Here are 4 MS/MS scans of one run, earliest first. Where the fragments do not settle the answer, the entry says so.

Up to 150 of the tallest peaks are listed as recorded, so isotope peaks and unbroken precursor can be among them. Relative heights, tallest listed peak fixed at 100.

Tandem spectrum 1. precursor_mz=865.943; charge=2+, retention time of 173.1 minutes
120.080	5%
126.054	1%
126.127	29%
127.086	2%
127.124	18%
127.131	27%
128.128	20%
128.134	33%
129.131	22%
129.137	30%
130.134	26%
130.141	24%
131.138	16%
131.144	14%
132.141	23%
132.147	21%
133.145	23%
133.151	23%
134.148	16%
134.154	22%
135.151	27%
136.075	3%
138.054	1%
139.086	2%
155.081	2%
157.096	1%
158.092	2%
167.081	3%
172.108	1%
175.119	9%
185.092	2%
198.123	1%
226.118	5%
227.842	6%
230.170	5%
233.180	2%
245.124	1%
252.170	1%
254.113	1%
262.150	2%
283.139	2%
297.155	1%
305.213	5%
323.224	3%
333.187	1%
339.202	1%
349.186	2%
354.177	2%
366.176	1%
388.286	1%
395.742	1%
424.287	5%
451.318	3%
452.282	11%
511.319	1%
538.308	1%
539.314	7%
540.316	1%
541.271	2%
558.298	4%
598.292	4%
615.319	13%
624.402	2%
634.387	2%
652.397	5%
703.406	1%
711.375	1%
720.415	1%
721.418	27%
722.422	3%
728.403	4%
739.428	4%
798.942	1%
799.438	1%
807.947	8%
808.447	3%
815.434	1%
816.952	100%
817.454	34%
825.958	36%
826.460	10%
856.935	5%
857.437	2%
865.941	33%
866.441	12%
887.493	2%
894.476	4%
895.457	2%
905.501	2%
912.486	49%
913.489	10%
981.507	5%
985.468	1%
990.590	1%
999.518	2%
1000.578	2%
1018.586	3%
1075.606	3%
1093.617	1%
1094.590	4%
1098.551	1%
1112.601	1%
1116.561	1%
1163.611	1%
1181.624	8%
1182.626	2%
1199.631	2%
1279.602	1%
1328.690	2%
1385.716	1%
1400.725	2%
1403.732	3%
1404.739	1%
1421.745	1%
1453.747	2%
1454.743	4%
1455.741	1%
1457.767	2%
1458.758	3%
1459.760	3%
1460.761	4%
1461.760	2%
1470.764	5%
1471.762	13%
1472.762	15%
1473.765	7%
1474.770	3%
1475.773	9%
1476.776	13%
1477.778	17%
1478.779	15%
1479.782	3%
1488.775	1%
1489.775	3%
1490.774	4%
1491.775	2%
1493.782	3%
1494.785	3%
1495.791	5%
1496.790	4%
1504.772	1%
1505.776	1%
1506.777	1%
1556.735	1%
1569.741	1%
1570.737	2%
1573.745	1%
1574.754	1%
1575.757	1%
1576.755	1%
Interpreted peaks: {"175.12": "y1", "262.15": "y2", "333.19": "y3", "558.30": "y5", "615.32": "y6", "728.40": "y7", "815.43": "y8", "912.49": "y9", "1279.60": "y12", "452.28": "b1", "539.31": "b2", "652.40": "b3", "1116.56": "b7", "158.09": "y1-17", "245.12": "y2-17", "541.27": "y5-17", "598.29": "y6-17", "711.38": "y7-17", "894.48": "y9-18", "895.46": "y9-17", "981.51": "y10-98", "1094.59": "y11-98", "1181.62": "y12-98", "634.39": "b3-18", "721.42": "b4-98", "905.50": "b6-98", "985.47": "b6-18", "1018.59": "b7-98", "1098.55": "b7-18", "1075.61": "b8-98", "424.29": "a1", "511.32": "a2", "624.40": "a3", "816.95": "prec-98(2+)", "856.94": "prec-18(2+)", "865.94": "prec(2+)", "127.09": "int. GP-28", "155.08": "int. GP", "157.10": "int. PS-28", "167.08": "int. PS-18", "185.09": "int. PS", "198.12": "int. PQ-28", "226.12": "int. PQ", "283.14": "int. GPQ", "297.16": "int. PQA", "354.18": "int. GPQA", "120.08": "immonium F", "305.21": "intact tag", "126.13": "reporter ion", "127.12": "reporter ion", "127.13": "reporter ion", "128.13": "reporter ion", "128.13": "reporter ion", "129.13": "reporter ion", "129.14": "reporter ion", "130.13": "reporter ion", "130.14": "reporter ion", "131.14": "reporter ion", "131.14": "reporter ion", "132.14": "reporter ion", "132.15": "reporter ion", "133.15": "reporter ion", "133.15": "reporter ion", "134.15": "reporter ion", "134.15": "reporter ion", "135.15": "reporter ion", "540.32": "b2 isotope", "722.42": "b4-98 isotope", "817.45": "prec-98(2+) isotope", "857.44": "prec-18(2+) isotope", "866.44": "prec(2+) isotope", "913.49": "y9 isotope", "1182.63": "y12-98 isotope"}
Top hit: [+304.2071]-FSLS[+79.9663]PSLGPQASR (99%)
Theoretical neutral mass: 1729.8725 Da
Protein's organism: Homo sapiens

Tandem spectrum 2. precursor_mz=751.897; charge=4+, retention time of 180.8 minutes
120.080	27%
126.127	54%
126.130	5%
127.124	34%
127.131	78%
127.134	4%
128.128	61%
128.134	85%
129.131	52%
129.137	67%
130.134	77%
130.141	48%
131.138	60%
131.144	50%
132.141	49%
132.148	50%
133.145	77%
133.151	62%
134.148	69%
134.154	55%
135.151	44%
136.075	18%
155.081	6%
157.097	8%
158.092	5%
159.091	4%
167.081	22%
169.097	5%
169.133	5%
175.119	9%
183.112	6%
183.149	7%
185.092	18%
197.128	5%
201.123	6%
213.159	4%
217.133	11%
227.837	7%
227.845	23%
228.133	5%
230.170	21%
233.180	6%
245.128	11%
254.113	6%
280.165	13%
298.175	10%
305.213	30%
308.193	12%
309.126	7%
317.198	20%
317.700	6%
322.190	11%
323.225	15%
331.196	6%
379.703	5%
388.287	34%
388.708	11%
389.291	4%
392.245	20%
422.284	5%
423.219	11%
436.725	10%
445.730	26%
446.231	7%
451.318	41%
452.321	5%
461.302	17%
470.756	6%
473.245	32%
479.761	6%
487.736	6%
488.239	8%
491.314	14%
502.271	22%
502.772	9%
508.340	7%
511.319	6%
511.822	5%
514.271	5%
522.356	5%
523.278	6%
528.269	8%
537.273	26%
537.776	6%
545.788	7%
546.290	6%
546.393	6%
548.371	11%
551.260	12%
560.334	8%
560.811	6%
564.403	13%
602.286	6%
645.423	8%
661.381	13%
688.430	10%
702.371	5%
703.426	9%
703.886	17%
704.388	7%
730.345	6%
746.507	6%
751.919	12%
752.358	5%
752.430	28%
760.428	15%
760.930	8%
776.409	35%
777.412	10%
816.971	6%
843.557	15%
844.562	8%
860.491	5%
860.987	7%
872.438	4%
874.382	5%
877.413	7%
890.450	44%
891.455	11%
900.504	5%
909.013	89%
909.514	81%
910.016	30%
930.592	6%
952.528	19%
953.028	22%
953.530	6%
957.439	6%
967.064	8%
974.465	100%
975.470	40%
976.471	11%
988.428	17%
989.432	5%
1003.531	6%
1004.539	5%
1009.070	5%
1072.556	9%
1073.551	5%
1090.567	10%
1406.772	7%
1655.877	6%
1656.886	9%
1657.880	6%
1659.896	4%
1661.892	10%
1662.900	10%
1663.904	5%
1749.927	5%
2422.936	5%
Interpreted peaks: {"175.12": "y1", "473.25": "y5", "602.29": "y6", "730.35": "y7", "877.41": "y8", "974.47": "y9", "487.74": "y9(2+)", "1406.77": "y10", "703.89": "y10(2+)", "760.43": "y11(2+)", "816.97": "y12(2+)", "860.49": "y13(2+)", "909.01": "y14(2+)", "952.53": "y15(2+)", "1009.07": "y16(2+)", "392.25": "b1", "491.31": "b2", "874.38": "b5", "988.43": "b6", "158.09": "y1-17", "957.44": "y9-17", "560.33": "b3-98", "661.38": "b4-98", "776.41": "b5-98", "890.45": "b6-98", "1003.53": "b7-98", "1090.57": "b8-98", "967.06": "b13-98(2+)", "155.08": "int. GP", "157.10": "int. SP-28", "167.08": "int. SP-18", "183.11": "int. LS-18", "185.09": "int. SP", "201.12": "int. LS", "217.13": "int. PF-28", "228.13": "int. NL", "245.13": "int. PF", "280.17": "int. LSP-18", "298.18": "int. LSP", "546.39": "int. LK[+304.2071]", "746.51": "int. SLLK[+304.2071]", "843.56": "int. PSLLK[+304.2071]", "120.08": "immonium F", "305.21": "intact tag", "126.13": "reporter ion", "126.13": "reporter ion", "127.12": "reporter ion", "127.13": "reporter ion", "127.13": "reporter ion", "128.13": "reporter ion", "128.13": "reporter ion", "129.13": "reporter ion", "129.14": "reporter ion", "130.13": "reporter ion", "130.14": "reporter ion", "131.14": "reporter ion", "131.14": "reporter ion", "132.14": "reporter ion", "132.15": "reporter ion", "133.15": "reporter ion", "133.15": "reporter ion", "134.15": "reporter ion", "134.15": "reporter ion", "135.15": "reporter ion", "704.39": "y10(2+) isotope", "760.93": "y11(2+) isotope", "777.41": "b5-98 isotope", "844.56": "int. PSLLK[+304.2071] isotope", "860.99": "y13(2+) isotope", "891.46": "b6-98 isotope", "909.51": "y14(2+) isotope", "910.02": "y14(2+) 2nd isotope", "953.03": "y15(2+) isotope", "953.53": "y15(2+) 2nd isotope", "975.47": "y9 isotope", "976.47": "y9 2nd isotope", "989.43": "b6 isotope", "1004.54": "b7-98 isotope"}
Top hit: [+304.2071]-SVS[+79.9663]TDNLSPSLLK[+304.2071]PFQEGPSGR (85%); [+304.2071]-SVST[+79.9663]DNLSPSLLK[+304.2071]PFQEGPSGR (15%)
The site of the modification is ambiguous.
Theoretical neutral mass: 3003.5564 Da
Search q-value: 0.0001
Protein's organism: Homo sapiens

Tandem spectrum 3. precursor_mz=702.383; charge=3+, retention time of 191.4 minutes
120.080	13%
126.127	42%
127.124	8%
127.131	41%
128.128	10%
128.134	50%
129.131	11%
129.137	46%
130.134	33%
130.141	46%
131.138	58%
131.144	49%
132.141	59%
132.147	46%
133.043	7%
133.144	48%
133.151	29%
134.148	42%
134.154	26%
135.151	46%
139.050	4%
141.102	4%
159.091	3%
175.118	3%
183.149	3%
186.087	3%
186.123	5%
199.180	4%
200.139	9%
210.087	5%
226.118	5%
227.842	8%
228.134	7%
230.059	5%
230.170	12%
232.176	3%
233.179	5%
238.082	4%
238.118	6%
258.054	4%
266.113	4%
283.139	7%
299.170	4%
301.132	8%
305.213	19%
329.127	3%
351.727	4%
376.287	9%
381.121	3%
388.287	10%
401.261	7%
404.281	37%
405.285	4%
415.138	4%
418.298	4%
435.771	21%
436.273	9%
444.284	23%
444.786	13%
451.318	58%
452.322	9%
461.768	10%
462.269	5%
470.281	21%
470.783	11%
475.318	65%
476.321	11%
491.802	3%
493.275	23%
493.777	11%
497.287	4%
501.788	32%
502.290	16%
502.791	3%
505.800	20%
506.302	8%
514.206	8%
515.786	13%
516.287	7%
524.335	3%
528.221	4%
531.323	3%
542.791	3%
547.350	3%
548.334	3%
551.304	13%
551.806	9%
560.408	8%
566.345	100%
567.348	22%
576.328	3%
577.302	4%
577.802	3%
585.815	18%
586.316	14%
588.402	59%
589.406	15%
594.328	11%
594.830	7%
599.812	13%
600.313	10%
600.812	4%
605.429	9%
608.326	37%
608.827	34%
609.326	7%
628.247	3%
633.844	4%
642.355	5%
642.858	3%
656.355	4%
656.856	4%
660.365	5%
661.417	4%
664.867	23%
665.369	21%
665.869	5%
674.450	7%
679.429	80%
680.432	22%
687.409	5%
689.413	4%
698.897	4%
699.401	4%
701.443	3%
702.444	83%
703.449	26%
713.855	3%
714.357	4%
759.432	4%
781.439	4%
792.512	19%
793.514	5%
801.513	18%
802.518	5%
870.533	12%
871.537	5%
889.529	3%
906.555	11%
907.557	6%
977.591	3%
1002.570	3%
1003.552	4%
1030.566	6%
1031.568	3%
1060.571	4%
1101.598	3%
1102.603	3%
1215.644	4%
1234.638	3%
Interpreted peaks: {"451.32": "y1", "566.35": "y2", "679.43": "y3", "792.51": "y4", "906.56": "y5", "977.59": "y6", "404.28": "b1", "475.32": "b2", "588.40": "b3", "801.51": "b5", "548.33": "y2-18", "661.42": "y3-18", "889.53": "y5-17", "870.53": "b6-98", "1030.57": "b7-98", "1101.60": "b8-98", "1215.64": "b9-98", "376.29": "a1", "560.41": "a3", "186.09": "int. AN", "200.14": "int. LN-28", "228.13": "int. LN", "299.17": "int. ALN", "133.04": "immonium C(cam)", "305.21": "intact tag", "126.13": "reporter ion", "127.12": "reporter ion", "127.13": "reporter ion", "128.13": "reporter ion", "128.13": "reporter ion", "129.13": "reporter ion", "129.14": "reporter ion", "130.13": "reporter ion", "130.14": "reporter ion", "131.14": "reporter ion", "131.14": "reporter ion", "132.14": "reporter ion", "132.15": "reporter ion", "133.14": "reporter ion", "133.15": "reporter ion", "134.15": "reporter ion", "134.15": "reporter ion", "135.15": "reporter ion", "405.29": "b1 isotope", "452.32": "y1 isotope", "476.32": "b2 isotope", "567.35": "y2 isotope", "589.41": "b3 isotope", "680.43": "y3 isotope", "793.51": "y4 isotope", "802.52": "b5 isotope", "871.54": "b6-98 isotope", "907.56": "y5 isotope", "1031.57": "b7-98 isotope", "1102.60": "b8-98 isotope"}
Top hit: [+304.2071]-VALNVS[+79.9663]C[+57.0215]ANLLDK[+304.2071] (99%)
Theoretical neutral mass: 2104.1249 Da
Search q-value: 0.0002
Protein's organism: Homo sapiens

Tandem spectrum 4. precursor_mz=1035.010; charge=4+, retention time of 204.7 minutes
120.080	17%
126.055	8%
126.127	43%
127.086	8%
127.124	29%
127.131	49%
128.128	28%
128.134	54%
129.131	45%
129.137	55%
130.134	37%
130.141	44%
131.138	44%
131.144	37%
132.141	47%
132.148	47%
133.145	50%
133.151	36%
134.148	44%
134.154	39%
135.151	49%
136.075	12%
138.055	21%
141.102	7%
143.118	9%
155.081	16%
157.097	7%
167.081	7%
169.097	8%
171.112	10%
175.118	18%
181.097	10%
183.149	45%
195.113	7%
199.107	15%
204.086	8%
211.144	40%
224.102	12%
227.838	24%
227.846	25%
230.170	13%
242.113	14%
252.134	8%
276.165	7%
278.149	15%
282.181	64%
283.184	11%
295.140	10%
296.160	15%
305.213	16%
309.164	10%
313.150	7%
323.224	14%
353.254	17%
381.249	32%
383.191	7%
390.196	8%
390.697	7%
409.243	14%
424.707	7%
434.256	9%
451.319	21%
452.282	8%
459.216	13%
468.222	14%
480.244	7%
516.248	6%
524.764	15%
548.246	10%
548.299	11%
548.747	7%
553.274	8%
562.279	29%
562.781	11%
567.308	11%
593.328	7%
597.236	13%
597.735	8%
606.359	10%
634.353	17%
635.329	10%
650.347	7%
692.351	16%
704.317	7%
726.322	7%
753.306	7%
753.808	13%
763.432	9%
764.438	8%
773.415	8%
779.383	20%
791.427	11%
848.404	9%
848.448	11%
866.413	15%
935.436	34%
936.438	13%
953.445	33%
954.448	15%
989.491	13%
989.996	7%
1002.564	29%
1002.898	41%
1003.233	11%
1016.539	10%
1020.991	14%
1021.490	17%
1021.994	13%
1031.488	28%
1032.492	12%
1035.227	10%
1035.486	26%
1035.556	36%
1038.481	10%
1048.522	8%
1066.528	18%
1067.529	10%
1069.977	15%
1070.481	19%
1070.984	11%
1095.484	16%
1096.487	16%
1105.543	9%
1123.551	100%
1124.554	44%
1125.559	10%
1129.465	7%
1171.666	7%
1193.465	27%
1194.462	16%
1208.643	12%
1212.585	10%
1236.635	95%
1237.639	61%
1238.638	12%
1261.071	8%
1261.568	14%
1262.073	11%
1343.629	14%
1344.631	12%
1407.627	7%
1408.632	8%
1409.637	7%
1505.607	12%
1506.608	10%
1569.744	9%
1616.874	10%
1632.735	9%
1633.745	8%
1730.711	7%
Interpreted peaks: {"175.12": "y1", "276.17": "y2", "1193.47": "y10", "597.24": "y10(2+)", "1505.61": "y14", "753.31": "y14(2+)", "1730.71": "y17", "1069.98": "y21(2+)", "1261.07": "y25(2+)", "434.26": "b1", "548.30": "b2", "635.33": "b3", "692.35": "b4", "779.38": "b5", "866.41": "b6", "953.45": "b7", "1066.53": "b8", "1123.55": "b9", "1236.64": "b10", "1616.87": "b14", "726.32": "y6-98", "1095.48": "y10-98", "1129.47": "y10-64", "548.25": "y10-98(2+)", "1407.63": "y14-98", "704.32": "y14-98(2+)", "1632.74": "y17-98", "1020.99": "y21-98(2+)", "848.40": "b6-18", "935.44": "b7-18", "1048.52": "b8-18", "1105.54": "b9-18", "1208.64": "a10", "224.10": "int. PGS-18", "242.11": "int. PGS", "278.15": "int. PTP-18", "282.18": "int. PIA", "296.16": "int. PTP", "313.15": "int. APGS", "381.25": "int. IGIP", "383.19": "int. PTPS", "409.24": "int. PPTI", "480.24": "int. PTPSP", "593.33": "int. PSPPTI", "136.08": "immonium Y", "305.21": "intact tag", "126.13": "reporter ion", "127.12": "reporter ion", "127.13": "reporter ion", "128.13": "reporter ion", "128.13": "reporter ion", "129.13": "reporter ion", "129.14": "reporter ion", "130.13": "reporter ion", "130.14": "reporter ion", "131.14": "reporter ion", "131.14": "reporter ion", "132.14": "reporter ion", "132.15": "reporter ion", "133.15": "reporter ion", "133.15": "reporter ion", "134.15": "reporter ion", "134.15": "reporter ion", "135.15": "reporter ion", "283.18": "int. PIA isotope", "548.75": "y10-98(2+) isotope", "597.74": "y10(2+) isotope", "936.44": "b7-18 isotope", "954.45": "b7 isotope", "1021.49": "y21-98(2+) isotope", "1021.99": "y21-98(2+) 2nd isotope", "1067.53": "b8 isotope", "1070.48": "y21(2+) isotope", "1070.98": "y21(2+) 2nd isotope", "1096.49": "y10-98 isotope", "1124.55": "b9 isotope", "1125.56": "b9 2nd isotope", "1194.46": "y10 isotope", "1237.64": "b10 isotope", "1238.64": "b10 2nd isotope", "1261.57": "y25(2+) isotope", "1262.07": "y25(2+) 2nd isotope", "1408.63": "y14-98 isotope", "1409.64": "y14-98 2nd isotope", "1506.61": "y14 isotope", "1633.75": "y17-98 isotope"}
Top hit: [+304.2071]-ENSGSSSIGIPIAVPTPSPPTIGPAPGSAPGSQYGT[+79.9663]M[+15.9949]TR (70%); [+304.2071]-ENSGSSSIGIPIAVPTPSPPTIGPAPGSAPGS[+79.9663]QYGTM[+15.9949]TR (10%)
The site of the modification is ambiguous.
Protein's organism: Homo sapiens

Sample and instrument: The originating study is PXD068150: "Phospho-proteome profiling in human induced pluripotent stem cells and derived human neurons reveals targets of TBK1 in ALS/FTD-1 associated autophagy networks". organism=Homo sapiens. The sample was digested using trypsin. For these spectra the fragmentation method was HCD.